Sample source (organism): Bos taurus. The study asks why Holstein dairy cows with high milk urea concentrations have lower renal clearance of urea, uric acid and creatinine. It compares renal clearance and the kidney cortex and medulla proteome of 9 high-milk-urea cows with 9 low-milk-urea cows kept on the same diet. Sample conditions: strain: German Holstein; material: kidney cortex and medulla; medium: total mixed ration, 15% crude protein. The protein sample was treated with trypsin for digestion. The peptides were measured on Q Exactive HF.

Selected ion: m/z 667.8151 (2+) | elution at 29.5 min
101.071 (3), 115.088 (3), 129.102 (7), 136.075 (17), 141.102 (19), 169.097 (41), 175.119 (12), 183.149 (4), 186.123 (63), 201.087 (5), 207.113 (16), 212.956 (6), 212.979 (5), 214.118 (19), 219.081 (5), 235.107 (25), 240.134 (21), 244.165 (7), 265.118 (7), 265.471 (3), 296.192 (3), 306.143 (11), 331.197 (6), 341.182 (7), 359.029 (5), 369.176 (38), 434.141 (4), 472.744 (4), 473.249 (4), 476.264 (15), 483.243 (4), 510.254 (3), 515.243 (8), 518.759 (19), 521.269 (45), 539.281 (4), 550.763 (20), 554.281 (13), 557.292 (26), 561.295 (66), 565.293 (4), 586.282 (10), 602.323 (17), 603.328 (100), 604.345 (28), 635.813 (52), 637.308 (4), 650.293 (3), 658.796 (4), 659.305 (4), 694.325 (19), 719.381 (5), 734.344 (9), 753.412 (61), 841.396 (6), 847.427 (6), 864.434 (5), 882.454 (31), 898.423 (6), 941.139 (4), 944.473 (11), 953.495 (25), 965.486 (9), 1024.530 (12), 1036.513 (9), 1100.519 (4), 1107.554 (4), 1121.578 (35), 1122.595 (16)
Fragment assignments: 175.119 -> y1 +R, 476.264 -> y4 +GPF, 604.345 -> y5 +K, 719.381 -> y6 +D, 882.454 -> y7 +Y, 515.243 -> y8++ +M(+15.99), 1100.519 -> y9 +A, 550.763 -> y9++, 586.282 -> y10++ +A, 235.107 -> b2 +YA, 306.143 -> b3 +A, 864.434 -> y7-H2O, 965.486 -> y8-CH4SO, 483.243 -> y8-CH4SO++, 1036.513 -> y9-CH4SO, 1107.554 -> y10-CH4SO, 554.281 -> y10-CH4SO++, 207.113 -> a2, 635.813 -> prec-CH4SO++, 658.796 -> prec-H2O++, 659.305 -> prec-NH3++, 136.075 -> imm. Y
Candidate: YAAM(+15.99)YDKGPFR
Est. probability: 99%
Formula: C61H87N15O17S; Mass error: +2.4 ppm; Source protein: NAD(P)H dehydrogenase [quinone] 1 (NQO1, A0AAA9TJ11); Residues: 164-174; Measured neutral mass: 1333.616 Da